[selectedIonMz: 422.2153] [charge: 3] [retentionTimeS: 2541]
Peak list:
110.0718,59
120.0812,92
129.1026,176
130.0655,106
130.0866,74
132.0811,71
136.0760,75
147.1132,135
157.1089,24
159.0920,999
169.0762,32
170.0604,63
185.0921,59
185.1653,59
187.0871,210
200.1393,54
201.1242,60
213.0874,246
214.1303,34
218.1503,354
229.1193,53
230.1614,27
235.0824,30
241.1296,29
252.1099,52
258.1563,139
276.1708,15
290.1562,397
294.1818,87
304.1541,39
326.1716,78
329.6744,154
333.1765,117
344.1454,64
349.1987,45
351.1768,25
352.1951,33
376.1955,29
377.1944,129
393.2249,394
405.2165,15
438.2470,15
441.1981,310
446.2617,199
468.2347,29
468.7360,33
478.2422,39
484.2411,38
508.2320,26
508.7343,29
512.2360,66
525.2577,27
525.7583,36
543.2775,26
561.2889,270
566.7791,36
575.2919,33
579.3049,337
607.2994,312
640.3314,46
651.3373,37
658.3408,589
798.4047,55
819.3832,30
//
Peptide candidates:
* RTYWPDLDAK: confident, 99%
Chemical formula: C58H85N15O17 | Bonds covered: 7 of 9 | Measured neutral mass: 1263.624 Da
Marked peaks: 129.1026 -> y1-H2O, 130.0866 -> y1-NH3, 136.0760 -> immonium Y, 147.1132 -> y1, 159.0920 -> immonium W, 185.0921 -> int PD-CO, 200.1393 -> y2-H2O, 201.1242 -> y2-NH3, 213.0874 -> int PD, 218.1503 -> y2, 229.1193 -> int DL, 230.1614 -> a2, 241.1296 -> b2-NH3, 258.1563 -> b2, 304.1541 -> b4++, 326.1716 -> int PDL, 329.6744 -> y6++, 333.1765 -> y3, 344.1454 -> int DLD, 393.2249 -> a3, 441.1981 -> int PDLD, 446.2617 -> y4, 512.2360 -> int PDLDA, 543.2775 -> y5-H2O, 561.2889 -> y5, 579.3049 -> a4, 607.2994 -> b4, 640.3314 -> y6-H2O, 658.3408 -> y6, 819.3832 -> b6

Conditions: The biological source of the sample is Homo sapiens. The protein sample was treated with trypsin for digestion. Fragmented using HCD.